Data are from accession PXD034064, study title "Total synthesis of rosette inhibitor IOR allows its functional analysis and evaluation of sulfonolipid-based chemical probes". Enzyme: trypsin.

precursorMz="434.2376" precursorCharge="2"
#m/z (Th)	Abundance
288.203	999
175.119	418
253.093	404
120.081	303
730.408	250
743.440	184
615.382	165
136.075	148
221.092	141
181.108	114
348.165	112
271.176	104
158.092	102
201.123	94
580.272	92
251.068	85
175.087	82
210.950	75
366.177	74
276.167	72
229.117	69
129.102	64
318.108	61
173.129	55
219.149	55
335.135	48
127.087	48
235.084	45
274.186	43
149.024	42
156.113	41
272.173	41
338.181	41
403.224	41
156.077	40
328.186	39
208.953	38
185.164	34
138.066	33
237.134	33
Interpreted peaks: y1-NH3 (158.092), y1 (175.119), int. DL-CO (201.123), int. DL (229.117), b2-H2O (235.084), b2 (253.093), y2-NH3 (271.176), y2 (288.203), int. DLV (328.186), a3 (338.181), b3-H2O (348.165), b3 (366.177), b5 (580.272), y5 (615.382), y6 (730.408)
Interpretation: HDLVDLR, 0.80; alternatively HDVLDLR, 0.20
The fragments do not clearly separate these candidates.
Observed mass: 866.461 Da